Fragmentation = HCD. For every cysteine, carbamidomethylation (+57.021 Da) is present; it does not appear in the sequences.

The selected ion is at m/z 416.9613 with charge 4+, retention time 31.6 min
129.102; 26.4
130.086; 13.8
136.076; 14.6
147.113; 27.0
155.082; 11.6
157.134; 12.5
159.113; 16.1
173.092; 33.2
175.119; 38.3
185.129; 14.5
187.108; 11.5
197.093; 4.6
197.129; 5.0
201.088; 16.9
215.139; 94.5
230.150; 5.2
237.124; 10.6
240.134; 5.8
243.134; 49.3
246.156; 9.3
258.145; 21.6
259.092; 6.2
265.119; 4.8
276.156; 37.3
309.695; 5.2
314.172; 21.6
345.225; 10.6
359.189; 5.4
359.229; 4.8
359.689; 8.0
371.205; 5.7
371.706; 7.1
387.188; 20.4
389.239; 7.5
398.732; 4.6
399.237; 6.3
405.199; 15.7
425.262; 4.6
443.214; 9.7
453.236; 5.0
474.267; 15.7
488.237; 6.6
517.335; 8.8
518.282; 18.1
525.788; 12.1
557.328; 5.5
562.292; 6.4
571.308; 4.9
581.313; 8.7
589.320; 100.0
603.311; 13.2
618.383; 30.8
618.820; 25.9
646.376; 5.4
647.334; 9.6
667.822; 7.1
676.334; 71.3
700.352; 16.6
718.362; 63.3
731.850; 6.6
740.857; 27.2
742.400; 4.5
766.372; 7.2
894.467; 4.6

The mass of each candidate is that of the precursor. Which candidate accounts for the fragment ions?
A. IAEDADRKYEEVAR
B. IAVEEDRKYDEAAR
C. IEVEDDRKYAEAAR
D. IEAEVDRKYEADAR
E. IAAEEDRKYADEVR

(A)
b and y ions with a match: 13 for A, 4 for B, 3 for C, 6 for D and 3 for E.

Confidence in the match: confident
Fragment annotation:
  175.119 y1 +R
  246.156 y2 +A
  345.225 y3 +V
  474.267 y4 +E
  603.311 y5 +E
  766.372 y6 +Y
  894.467 y7 +K
  525.788 y8^2 +R
  618.820 y10^2 +AD
  676.334 y11^2 +D
  740.857 y12^2 +E
  185.129 b2 +IA
  314.172 b3 +E
  667.822 y11-NH3^2
  731.850 y12-H2O^2
  157.134 a2
  136.076 imm. Y